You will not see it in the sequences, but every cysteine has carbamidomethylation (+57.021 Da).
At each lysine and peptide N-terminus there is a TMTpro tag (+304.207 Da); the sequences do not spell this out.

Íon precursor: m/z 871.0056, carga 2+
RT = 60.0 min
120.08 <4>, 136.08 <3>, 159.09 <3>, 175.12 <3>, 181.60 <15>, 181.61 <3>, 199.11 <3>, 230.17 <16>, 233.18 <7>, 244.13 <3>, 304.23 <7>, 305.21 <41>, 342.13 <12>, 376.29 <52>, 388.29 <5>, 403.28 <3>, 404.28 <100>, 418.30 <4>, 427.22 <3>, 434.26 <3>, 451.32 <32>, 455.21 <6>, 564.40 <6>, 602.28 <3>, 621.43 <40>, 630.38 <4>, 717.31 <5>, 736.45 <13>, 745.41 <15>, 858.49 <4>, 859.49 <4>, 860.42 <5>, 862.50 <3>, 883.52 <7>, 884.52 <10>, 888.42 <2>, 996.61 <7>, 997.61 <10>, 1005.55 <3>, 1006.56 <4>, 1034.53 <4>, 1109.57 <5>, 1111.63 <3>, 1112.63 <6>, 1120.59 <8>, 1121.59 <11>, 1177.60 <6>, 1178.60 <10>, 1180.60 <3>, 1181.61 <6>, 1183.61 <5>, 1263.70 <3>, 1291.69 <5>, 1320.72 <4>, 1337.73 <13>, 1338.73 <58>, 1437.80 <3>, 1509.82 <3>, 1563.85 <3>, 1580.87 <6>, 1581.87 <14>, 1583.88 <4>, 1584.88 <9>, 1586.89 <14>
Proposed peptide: VPEDLFN(deam)GLK (secure, 99%)
Calculated monoisotopic mass: 1739.9955 Da
From protein: Tetratricopeptide repeat protein 1 (Ttc1, Q91Z38)
Protein's organism: Mus musculus
Residues the ladder does not order: P2-E3
Assigned peaks:
404.28,b1
376.29,a1
305.21,tag ion
621.43,y3
451.32,y1
745.41,b4
1337.73,y9
736.45,y4
342.13,PED internal
1120.59,b7
996.61,y6
883.52,y5
1177.60,b8
564.40,y2
455.21,PEDL internal
717.31,PEDLFN(deam) internal
120.08,imm. F
630.38,b3
859.49,b5 iso1
858.49,b5
1006.56,b6 iso1
1005.55,b6
1111.63,y7
602.28,PEDLF internal
862.50,precursor-NH3++

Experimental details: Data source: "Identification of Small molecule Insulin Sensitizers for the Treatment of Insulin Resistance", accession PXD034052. The sample was sourced from Mus musculus. Experimental condition: multiplex: pooled TMTpro-16plex channels of mixed experimental conditions. The proteins underwent trypsin digestion. Measured on Orbitrap Eclipse (HCD).